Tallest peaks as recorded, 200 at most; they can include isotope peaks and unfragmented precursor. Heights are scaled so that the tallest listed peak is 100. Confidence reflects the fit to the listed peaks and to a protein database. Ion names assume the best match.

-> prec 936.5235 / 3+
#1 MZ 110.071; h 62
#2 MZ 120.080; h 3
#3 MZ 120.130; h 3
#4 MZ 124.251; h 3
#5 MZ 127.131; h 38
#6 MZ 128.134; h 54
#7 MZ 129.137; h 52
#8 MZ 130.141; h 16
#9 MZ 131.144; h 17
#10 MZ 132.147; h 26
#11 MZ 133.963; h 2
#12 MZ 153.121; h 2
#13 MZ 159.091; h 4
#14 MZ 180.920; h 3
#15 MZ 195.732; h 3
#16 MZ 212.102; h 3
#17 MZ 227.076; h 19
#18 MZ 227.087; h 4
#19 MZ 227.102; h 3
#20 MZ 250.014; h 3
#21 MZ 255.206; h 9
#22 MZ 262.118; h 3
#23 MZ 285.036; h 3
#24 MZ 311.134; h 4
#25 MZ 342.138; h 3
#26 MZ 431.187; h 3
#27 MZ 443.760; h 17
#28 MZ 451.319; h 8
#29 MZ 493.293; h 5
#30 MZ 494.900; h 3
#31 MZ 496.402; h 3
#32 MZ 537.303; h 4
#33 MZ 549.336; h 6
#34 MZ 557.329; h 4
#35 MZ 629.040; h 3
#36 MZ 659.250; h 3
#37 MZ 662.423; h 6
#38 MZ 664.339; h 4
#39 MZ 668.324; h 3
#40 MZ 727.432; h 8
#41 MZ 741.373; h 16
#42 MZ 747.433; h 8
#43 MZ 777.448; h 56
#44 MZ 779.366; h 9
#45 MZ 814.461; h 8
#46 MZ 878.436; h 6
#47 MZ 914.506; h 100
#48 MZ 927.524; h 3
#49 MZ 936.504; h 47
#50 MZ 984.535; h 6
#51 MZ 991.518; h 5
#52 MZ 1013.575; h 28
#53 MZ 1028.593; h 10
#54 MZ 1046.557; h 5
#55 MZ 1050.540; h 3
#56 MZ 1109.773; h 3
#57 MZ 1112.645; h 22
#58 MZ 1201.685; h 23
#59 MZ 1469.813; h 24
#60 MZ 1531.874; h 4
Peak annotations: 110.071 -> Imm-H | 120.080 -> Imm-F | 127.131 -> tag reporter | 128.134 -> tag reporter | 129.137 -> tag reporter | 130.141 -> tag reporter | 131.144 -> tag reporter | 132.147 -> tag reporter | 227.102 -> internal-PE | 451.319 -> y1 | 549.336 -> b2 | 662.423 -> b3 | 727.432 -> y3 | 777.448 -> b4 | 814.461 -> y4 | 914.506 -> b5 | 1013.575 -> b6 | 1028.593 -> y6 | 1112.645 -> b7 | 1469.813 -> y11
Likeliest peptide: [+304.2071]-MIIDHVVPEPGSSLLTSFEK[+304.2071]
P(correct): 99%
Mods: a TMTpro tag on the N-terminus and a TMTpro tag on K20; Formula: C115[13C]14H209N25[15N]4O37S; Calculated mass: 2806.5436 Da; Precursor mass error: +1.8 ppm; Cleavages seen: 11 of 19; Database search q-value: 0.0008; Protein's organism: Rattus norvegicus

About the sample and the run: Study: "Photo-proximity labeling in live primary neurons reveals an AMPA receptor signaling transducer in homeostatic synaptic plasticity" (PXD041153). Organism of origin: Rattus norvegicus. Experimental condition: material: primary neurons. Proteins were digested with trypsin. Run on Orbitrap Exploris 480. Fragment peaks have been charge-reduced to 1+ wherever their charge could be determined.